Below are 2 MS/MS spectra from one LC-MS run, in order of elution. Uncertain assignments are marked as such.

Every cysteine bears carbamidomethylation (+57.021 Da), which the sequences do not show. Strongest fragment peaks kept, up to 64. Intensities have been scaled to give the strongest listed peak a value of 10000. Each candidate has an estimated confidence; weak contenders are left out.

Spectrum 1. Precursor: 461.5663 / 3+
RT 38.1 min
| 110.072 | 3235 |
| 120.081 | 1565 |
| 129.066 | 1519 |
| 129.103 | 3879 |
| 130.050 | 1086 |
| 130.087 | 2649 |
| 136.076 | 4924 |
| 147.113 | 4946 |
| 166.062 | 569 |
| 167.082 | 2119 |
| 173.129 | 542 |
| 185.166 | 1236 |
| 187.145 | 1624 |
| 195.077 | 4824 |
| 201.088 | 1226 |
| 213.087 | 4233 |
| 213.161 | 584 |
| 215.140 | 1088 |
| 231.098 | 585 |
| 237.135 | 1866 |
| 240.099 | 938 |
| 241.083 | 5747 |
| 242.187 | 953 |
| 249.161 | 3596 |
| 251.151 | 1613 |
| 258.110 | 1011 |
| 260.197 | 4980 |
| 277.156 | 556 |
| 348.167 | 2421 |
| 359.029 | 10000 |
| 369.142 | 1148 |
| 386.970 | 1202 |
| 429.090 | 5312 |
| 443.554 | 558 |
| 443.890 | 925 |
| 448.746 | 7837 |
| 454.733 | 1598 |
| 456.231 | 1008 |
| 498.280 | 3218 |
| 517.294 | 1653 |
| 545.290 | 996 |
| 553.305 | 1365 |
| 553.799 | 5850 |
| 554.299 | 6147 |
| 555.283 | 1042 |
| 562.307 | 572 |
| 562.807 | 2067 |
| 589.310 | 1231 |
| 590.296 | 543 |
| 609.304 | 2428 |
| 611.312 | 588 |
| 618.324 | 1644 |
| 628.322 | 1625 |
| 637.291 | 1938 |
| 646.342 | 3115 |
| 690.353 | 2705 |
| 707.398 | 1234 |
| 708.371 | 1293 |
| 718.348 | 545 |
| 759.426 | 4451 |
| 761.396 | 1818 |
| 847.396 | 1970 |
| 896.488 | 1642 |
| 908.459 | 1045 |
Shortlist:
1. EEQ[Deamidated]VHLEQEIK, 75%
2. EEQVHLEQEIK via the M+1 peak, 20%
A deamidated peptide is hard to tell from a heavier isotope of the unmodified one.
Precursor neutral mass: 1381.677 Da
Annotation for the first candidate:
- imm H, 110.072
- y1-H2O, 129.103
- y1-NH3, 130.087
- y1, 147.113
- a2, 231.098
- b2-H2O, 241.083
- y2-H2O, 242.187
- y2, 260.197
- y7++, 448.746
- y8++, 498.280
- y4, 517.294
- y9-H2O++, 553.799
- y9-H2O++ iso1, 554.299
- y9++, 562.807
- y10-H2O++, 618.324
- y5, 646.342
- y6, 759.426
- y7, 896.488

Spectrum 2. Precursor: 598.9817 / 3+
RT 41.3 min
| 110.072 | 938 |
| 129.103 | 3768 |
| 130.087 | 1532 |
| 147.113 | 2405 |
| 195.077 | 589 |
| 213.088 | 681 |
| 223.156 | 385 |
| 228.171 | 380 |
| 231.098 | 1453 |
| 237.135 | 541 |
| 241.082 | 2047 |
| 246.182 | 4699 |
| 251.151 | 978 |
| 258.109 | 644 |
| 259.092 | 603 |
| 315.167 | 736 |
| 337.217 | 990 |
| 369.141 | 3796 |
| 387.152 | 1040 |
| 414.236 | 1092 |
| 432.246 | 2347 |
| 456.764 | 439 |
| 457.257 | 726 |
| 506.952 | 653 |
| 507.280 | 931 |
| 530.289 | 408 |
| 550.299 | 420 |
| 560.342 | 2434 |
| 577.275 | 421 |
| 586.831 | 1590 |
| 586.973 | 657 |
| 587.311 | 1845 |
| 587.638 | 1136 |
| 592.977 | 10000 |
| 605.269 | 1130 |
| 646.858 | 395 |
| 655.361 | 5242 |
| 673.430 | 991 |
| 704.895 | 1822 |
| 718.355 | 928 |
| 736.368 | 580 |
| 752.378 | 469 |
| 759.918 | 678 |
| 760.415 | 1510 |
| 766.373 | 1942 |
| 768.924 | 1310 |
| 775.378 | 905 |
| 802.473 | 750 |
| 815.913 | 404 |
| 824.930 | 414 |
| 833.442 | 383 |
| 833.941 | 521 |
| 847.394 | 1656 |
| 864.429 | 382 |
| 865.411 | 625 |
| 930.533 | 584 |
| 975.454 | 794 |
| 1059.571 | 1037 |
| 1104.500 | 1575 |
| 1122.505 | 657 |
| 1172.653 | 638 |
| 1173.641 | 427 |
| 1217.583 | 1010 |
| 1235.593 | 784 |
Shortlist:
1. EEQVHLEQEIKGEVK, 99%
Calculated monoisotopic mass: 1793.9159 Da
Precursor neutral mass: 1793.923 Da
Annotation:
- imm H, 110.072
- y1-H2O, 129.103
- y1-NH3, 130.087
- y1, 147.113
- HL-CO internal, 223.156
- y2-H2O, 228.171
- a2, 231.098
- VH internal, 237.135
- b2-H2O, 241.082
- y2, 246.182
- HL internal, 251.151
- EQ internal, 258.109
- b2, 259.092
- KGE internal, 315.167
- y6++, 337.217
- b3-H2O, 369.141
- b3, 387.152
- y4-H2O, 414.236
- y4, 432.246
- y8-H2O++, 456.764
- y8-NH3++, 457.257
- y9++, 530.289
- y5, 560.342
- y10++, 586.831
- p-H2O+++, 592.977
- b5-H2O, 605.269
- y11++, 655.361
- y6, 673.430
- y12++, 704.895
- b6-H2O, 718.355
- b6, 736.368
- y13-H2O++, 759.918
- y13-NH3++, 760.415
- b13-H2O++, 766.373
- y13++, 768.924
- b13++, 775.378
- y7, 802.473
- b14-H2O++, 815.913
- y14-NH3++, 824.930
- y14++, 833.442
- y14++ iso1, 833.941
- b7-H2O, 847.394
- b7, 865.411
- y8, 930.533
- b8-H2O, 975.454
- y9, 1059.571
- b9-H2O, 1104.500
- b9, 1122.505
- y10, 1172.653
- b10-H2O, 1217.583
- b10, 1235.593

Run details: The sample was prepared from Homo sapiens. Proteins were proteolysed with trypsin. Precursors were fragmented using HCD.